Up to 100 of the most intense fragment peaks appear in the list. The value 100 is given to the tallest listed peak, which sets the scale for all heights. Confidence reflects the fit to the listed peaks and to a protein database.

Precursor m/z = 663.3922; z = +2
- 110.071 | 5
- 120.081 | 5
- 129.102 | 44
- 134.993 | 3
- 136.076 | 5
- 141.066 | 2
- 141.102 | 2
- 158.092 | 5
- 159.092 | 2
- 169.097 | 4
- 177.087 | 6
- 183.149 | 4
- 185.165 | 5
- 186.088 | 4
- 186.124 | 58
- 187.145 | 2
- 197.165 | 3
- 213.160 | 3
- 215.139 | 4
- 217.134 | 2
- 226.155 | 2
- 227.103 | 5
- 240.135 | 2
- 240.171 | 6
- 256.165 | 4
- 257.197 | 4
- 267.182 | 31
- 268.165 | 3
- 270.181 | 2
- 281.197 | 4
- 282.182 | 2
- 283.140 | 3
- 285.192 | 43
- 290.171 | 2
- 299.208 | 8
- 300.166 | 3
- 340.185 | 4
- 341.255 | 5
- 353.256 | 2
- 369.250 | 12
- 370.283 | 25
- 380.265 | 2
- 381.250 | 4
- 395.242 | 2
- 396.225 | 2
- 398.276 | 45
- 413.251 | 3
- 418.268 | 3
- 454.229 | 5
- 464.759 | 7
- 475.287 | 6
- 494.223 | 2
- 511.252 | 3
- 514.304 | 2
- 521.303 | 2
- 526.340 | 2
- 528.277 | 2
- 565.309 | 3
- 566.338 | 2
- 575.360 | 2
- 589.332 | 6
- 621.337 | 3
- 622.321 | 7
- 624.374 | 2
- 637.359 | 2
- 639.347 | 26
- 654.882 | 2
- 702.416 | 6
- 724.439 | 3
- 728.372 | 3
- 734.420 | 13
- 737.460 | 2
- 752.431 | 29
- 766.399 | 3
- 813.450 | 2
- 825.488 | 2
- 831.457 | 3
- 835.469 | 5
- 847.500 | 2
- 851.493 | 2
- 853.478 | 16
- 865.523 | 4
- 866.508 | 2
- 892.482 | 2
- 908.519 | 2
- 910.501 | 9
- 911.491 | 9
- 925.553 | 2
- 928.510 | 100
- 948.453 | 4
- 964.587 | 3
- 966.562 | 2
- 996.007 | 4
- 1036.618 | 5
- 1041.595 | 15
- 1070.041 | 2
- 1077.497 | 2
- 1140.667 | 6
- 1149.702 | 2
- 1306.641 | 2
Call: GKVIPELNGKLTG
Reliability: 0.50
Alternative assignments: GKVLPELNGKLTG, probability 0.50
Precursor neutral mass: 1324.770 Da
Marked peaks under the best match: 169.097 (b2-NH3), 177.087 (y2), 185.165 (int. VI-CO), 186.124 (b2), 187.145 (int. LT-CO), 213.160 (int. VI), 215.139 (int. LT), 227.103 (int. PE), 257.197 (a3), 267.182 (b3-H2O), 268.165 (b3-NH3), 285.192 (b3), 290.171 (y3), 299.208 (int. GKL), 300.166 (int. NGK), 340.185 (int. IPE), 341.255 (int. KVI), 370.283 (a4), 380.265 (b4-H2O), 381.250 (b4-NH3), 398.276 (b4), 413.251 (int. LNGK), 418.268 (y4), 454.229 (int. PELN), 464.759 (y9^2+), 475.287 (y5), 511.252 (int. PELNG), 521.303 (y10^2+), 575.360 (b11^2+), 589.332 (y6), 624.374 (b6), 639.347 (int. PELNGK), 654.882 (parent-NH3^2+), 702.416 (y7), 737.460 (b7), 813.450 (y8-H2O), 831.457 (y8), 851.493 (b8), 908.519 (b9), 910.501 (y9-H2O), 911.491 (y9-NH3), 928.510 (y9), 1036.618 (b10), 1041.595 (y10), 1140.667 (y11), 1149.702 (b11)

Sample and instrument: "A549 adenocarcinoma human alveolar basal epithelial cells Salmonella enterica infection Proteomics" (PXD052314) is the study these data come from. Species in the dataset: Escherichia coli and Homo sapiens. Sample conditions: strain: A549; material: cells. No protease was added before measurement. Fragment spectra were generated by HCD and measured on Orbitrap Exploris 480.